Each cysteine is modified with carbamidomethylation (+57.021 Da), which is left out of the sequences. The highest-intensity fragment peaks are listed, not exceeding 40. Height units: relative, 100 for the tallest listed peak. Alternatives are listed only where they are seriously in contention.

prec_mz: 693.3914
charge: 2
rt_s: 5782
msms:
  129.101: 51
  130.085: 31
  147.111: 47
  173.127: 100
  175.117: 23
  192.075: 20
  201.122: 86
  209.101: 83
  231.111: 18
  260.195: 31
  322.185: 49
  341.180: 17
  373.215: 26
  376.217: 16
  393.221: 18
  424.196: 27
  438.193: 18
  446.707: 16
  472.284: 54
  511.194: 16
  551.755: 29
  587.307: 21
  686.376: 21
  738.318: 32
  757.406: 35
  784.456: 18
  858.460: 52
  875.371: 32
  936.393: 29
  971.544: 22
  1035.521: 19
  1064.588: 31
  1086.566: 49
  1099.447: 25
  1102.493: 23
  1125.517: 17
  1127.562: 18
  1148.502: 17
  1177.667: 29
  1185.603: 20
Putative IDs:
1. AHLALIDYLTQK - 90%
Modifications: none
Molecular formula: C64H104N16O18
Calculated mass: 1384.7715 Da
Bonds covered: 5 of 11
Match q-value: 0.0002
Organism: Homo sapiens
Order taken from the database: A1-H2, L5-L9, T10-Q11
Peak identities: {"209.101": "b2", "129.101": "y1-18", "322.185": "b3", "147.111": "y1", "130.085": "y1-17", "1064.588": "y9", "1177.667": "y10", "393.221": "b4", "376.217": "y3"}

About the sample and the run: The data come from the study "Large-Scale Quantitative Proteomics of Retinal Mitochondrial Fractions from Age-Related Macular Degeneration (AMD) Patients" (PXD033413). This one is from Homo sapiens. Sample conditions: material: retinal pigment epithelium, organelle-enriched fraction; clinical group: early AMD (Minnesota Grading System stage 2). Proteins were cut into peptides with trypsin. Instrument: Orbitrap Fusion Lumos.